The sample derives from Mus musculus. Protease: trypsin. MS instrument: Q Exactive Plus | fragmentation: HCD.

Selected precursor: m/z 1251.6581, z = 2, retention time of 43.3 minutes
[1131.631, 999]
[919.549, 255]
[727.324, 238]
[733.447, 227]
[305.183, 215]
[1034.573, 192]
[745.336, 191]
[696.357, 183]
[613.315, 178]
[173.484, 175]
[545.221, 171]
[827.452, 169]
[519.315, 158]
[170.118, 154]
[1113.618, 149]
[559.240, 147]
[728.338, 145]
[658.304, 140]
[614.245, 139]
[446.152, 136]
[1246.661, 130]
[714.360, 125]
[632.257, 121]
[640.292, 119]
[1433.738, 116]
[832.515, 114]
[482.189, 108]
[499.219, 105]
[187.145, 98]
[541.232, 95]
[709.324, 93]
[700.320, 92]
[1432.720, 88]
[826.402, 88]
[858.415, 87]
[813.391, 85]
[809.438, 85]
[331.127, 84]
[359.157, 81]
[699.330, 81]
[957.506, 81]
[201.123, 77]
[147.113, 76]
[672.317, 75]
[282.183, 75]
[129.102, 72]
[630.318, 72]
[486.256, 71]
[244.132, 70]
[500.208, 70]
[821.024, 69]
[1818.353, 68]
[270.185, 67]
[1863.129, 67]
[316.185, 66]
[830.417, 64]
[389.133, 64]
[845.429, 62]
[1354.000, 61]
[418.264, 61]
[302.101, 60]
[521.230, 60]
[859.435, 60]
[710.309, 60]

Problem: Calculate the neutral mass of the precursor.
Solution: Take the m/z, subtract 1.00728, multiply what remains by 2, and you get 2501.302 Da.

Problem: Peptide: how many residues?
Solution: Peptide length = 23 residues.

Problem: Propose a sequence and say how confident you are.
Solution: ISVGSDADLVIWDPDSVK[+86.0368]TISAK
Estimated confidence: fairly confident
Not ruled out: none in contention

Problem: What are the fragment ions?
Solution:
  1131.63 y10
  919.55 y8
  727.32 b8-H2O
  733.45 y6
  305.18 y3
  1034.57 y9
  745.34 b8
  519.32 y5
  1113.62 y10-H2O
  1246.66 y11
  832.52 y7
  1432.72 y12
  858.42 b9
  331.13 internal GSDA
  359.16 internal VGSD
  957.51 b10
  201.12 b2
  147.11 y1
  282.18 b3-H2O
  129.10 y1-H2O
  630.32 b7
  244.13 internal SVG
  316.19 internal K[+86.0368]T
  389.13 internal SDAD
  418.26 y4
  302.10 internal DAD

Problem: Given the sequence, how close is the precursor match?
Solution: The expected m/z is 1251.6523, making the error +4.6 ppm.

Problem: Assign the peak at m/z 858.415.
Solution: The signal at m/z 858.415 corresponds to b9, namely the first 9 residues (ISVGSDADL), charge 1+.

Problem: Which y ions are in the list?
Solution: y1, y3, y4, y5, y6, y7, y8, y9, y10, y11 and y12.

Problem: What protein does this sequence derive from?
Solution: Dihydropyrimidinase-related protein 2 (Dpysl2, O08553), residues 401 to 423.